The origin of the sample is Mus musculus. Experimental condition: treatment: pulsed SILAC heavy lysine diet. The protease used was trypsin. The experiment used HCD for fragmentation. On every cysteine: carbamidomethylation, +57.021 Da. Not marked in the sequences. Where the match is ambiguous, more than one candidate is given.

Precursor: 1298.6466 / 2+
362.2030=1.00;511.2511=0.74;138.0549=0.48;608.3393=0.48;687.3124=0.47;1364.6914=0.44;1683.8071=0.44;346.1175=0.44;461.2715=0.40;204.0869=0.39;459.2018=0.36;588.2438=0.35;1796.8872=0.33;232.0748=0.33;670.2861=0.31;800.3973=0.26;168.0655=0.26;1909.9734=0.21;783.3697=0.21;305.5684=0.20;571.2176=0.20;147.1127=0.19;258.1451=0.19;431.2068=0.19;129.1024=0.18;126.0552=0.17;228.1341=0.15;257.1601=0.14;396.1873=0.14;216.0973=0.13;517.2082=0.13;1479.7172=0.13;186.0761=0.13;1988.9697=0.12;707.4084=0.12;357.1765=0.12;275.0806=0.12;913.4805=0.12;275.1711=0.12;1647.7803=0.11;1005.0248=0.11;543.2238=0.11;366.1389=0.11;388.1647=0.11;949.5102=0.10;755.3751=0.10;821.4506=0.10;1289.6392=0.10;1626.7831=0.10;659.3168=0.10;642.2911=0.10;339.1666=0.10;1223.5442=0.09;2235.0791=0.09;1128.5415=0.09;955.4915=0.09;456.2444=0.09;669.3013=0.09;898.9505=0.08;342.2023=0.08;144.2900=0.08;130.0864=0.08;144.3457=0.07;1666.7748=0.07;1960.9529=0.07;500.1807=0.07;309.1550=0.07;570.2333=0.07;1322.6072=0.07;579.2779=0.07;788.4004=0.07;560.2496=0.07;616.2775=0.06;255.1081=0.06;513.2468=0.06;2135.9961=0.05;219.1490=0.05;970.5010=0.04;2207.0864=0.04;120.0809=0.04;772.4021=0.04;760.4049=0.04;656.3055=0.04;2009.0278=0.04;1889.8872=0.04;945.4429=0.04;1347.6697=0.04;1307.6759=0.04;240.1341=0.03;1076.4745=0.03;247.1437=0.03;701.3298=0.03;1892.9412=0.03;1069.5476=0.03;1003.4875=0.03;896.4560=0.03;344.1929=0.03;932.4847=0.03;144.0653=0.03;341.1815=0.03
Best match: ACNLEVILGFDGSRDQNVFVSQK, near certain, 99%
Monoisotopic mass: 2595.2751 Da | Precursor mass error: +1.4 ppm | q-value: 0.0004 | Observed mass: 2595.279 Da | Order not fixed by the main ion series: A1-C2, S13-D15
Fragment annotation: imm F at 120.0809, y1-H2O at 129.1024, y1-NH3 at 130.0864, y1 at 147.1127, int. SQ at 216.0973, int. VF-CO at 219.1490, int. NL at 228.1341, b2 at 232.0748, int. VF at 247.1437, y2-H2O at 257.1601, y2-NH3 at 258.1451, int. CN at 275.0806, y2 at 275.1711, int. NLE-H2O at 339.1666, int. LEV at 342.2023, y3-H2O at 344.1929, b3 at 346.1175, int. NLE at 357.1765, y3 at 362.2030, int. CNL at 388.1647, a4 at 431.2068, int. NLEV at 456.2444, b4 at 459.2018, y4 at 461.2715, int. CNLE at 517.2082, a5 at 560.2496, b5-H2O at 570.2333, b5-NH3 at 571.2176, b5 at 588.2438, y5 at 608.3393, a6 at 659.3168, b6-H2O at 669.3013, b6-NH3 at 670.2861, b6 at 687.3124, y6 at 707.4084, a7 at 772.4021, b7-NH3 at 783.3697, b7 at 800.3973, y7 at 821.4506, b8-NH3 at 896.4560, y16 2+ at 898.9505, b8 at 913.4805, y8-NH3 at 932.4847, b17 2+ at 945.4429, y8 at 949.5102, y17 2+ at 955.4915, b9 at 970.5010, y18 2+ at 1005.0248, y19 2+ at 1069.5476, y11 at 1307.6759, y12-NH3 at 1347.6697, y12 at 1364.6914, y13 at 1479.7172, y14 at 1626.7831, b15 at 1647.7803, y15-NH3 at 1666.7748, y15 at 1683.8071, y16 at 1796.8872, b17 at 1889.8872, y17-NH3 at 1892.9412, y17 at 1909.9734, y18 at 2009.0278, a20 at 2207.0864, b20 at 2235.0791